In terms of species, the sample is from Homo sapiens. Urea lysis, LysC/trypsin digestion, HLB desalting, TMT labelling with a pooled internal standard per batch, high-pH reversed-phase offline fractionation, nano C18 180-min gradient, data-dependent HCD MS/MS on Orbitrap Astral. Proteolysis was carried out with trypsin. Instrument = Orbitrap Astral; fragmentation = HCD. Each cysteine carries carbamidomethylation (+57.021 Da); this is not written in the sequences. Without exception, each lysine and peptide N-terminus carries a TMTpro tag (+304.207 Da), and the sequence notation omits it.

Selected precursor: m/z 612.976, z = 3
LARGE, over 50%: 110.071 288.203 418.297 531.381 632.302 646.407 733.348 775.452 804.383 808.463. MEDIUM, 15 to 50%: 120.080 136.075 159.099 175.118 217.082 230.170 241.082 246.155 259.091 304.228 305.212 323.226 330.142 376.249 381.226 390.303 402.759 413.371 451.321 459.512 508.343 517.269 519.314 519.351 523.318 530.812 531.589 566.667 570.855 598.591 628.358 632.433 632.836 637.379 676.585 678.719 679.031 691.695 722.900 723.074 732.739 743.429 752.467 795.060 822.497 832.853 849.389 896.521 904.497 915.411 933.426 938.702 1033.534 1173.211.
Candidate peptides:
1. LLDEEEATDNDLR - high, 99%
Molecular formula: C70[13C]7H126N18[15N]2O31; Monoisotopic mass: 1835.9073 Da; Intensity explained: 41%; Bond coverage: 11 of 12; Species: Homo sapiens; Neutral mass: 1835.906 Da
Annotated peaks: y1 = 175.12 | y2 = 288.20 | whole tag = 305.21 | a1 = 390.30 | b1 = 418.30 | y4 = 517.27 | b2 = 531.38 | y5 = 632.30 | b3 = 646.41 | y6 = 733.35 | b4 = 775.45 | y7 = 804.38 | b5 = 904.50 | y8-H2O = 915.41 | y8 = 933.43 | b6 = 1033.53